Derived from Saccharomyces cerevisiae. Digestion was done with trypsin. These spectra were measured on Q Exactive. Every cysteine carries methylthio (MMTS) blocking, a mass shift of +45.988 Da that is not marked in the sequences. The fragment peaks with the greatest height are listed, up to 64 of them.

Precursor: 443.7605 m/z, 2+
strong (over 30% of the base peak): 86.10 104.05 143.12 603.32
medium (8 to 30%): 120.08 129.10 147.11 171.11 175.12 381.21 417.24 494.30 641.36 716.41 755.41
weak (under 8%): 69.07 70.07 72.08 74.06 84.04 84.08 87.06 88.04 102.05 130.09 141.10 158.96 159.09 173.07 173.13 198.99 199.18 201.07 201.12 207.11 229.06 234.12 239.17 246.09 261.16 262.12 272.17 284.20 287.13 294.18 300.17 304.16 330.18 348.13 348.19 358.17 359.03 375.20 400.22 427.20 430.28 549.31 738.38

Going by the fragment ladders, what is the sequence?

A precursor at m/z 443.7605 with charge 2+ means a neutral mass of 885.506 Da.

y ions, from the C-terminus, starting at water plus a proton (19.018):
y1 175.12: +156.10 = R
y2 304.16: +129.04 = E
y3 417.24: +113.08 = L/I
y4 603.32: +186.08 = W
y5 716.41: +113.09 = L/I
Last y ion to MH+: 170.10 = tentatively A + V, or G + L/I, order unknown

b series, N-terminal end first, starting from the mass of a proton (1.007):
b2 171.11: +170.10 = tentatively A + V, or G + L/I, order unknown
b3 284.20: +113.09 = L/I

Result: [170.10 Da]LWLER, incomplete where a mass is shown. L = Leu or Ile.

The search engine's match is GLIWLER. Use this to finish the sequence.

GL accounts for the 170.10 gap (calc. 170.106).
Whole peptide: calculated 885.507 Da, measured 885.506.

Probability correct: 0.99
Marked peaks:
mz,ion
84.04,E-H2O immonium
86.10,L/I immonium
102.05,E immonium
143.12,a(2)
159.09,W immonium
171.11,b(2)
175.12,y(1)
272.17,int. IW-CO
284.20,b(3)
287.13,y(2)-NH3
300.17,int. IW
304.16,y(2)
400.22,y(3)-NH3
417.24,y(3)
603.32,y(4)
716.41,y(5)
Another precursor seems to contribute: MNFLSFK [z=2] - y(1) 147.11, b(2) 246.09, y(2) 294.18, y(3) 381.21, y(4) 494.30, y(5) 641.36, y(6) 755.41